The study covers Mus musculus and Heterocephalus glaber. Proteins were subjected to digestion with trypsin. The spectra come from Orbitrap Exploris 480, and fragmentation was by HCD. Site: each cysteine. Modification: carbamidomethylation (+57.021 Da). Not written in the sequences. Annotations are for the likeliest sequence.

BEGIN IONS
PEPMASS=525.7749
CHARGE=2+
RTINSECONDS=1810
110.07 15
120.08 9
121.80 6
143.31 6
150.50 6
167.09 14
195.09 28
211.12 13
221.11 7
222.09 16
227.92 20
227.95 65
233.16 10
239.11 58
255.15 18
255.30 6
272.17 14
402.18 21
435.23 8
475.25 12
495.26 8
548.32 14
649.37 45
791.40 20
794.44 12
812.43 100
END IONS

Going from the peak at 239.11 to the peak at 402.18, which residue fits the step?
Taking the difference yields 163.07, in agreement with tyrosine (Y), residue mass 163.06.

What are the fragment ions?
y2 +PR	272.17
y3 +Y	435.23
y4 +I	548.32
y5 +T	649.37
y6 +Y	812.43
y7++ +H	475.25
b2 +TH	239.11
b3 +Y	402.18
y2-NH3	255.15
b2-H2O	221.11
a2	211.12
immonium H	110.07

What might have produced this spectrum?
THYTIYPR, 0.99

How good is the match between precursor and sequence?
+5.5 ppm, based on a calculated m/z of 525.7720.

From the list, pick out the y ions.
y2, y3, y4, y5, y6 and y7.

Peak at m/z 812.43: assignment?
It is y6 at m/z 812.43: the last 6 residues (YTIYPR), charge 1+.

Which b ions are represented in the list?
b2 and b3.